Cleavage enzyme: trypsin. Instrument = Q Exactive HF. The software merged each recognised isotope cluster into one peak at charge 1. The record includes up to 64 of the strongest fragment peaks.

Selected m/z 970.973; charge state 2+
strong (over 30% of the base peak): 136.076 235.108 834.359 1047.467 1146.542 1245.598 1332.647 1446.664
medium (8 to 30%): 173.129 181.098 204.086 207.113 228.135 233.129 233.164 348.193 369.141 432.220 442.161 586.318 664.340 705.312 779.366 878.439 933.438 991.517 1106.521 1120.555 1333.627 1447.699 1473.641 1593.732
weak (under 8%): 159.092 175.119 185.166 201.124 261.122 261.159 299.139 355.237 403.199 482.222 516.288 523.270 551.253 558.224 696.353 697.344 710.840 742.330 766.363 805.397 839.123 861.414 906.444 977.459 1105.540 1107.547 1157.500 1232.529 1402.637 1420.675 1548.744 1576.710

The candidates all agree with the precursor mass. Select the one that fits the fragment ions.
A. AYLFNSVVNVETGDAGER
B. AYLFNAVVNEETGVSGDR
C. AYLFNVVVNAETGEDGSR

Selected: A, AYLFNSVVNVETGDAGER.

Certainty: confident, 99%
Identified fragments:
136.08,immonium Y
175.12,y1+
207.11,a2+
233.16,int. LF-CO
235.11,b2+
261.16,int. LF
348.19,b3+
432.22,y4+
705.31,y7+
834.36,y8+
933.44,y9+
1047.47,y10+
1146.54,y11+
1245.60,y12+
1332.65,y13+
1446.66,y14+
1576.71,y15-NH3+
1593.73,y15+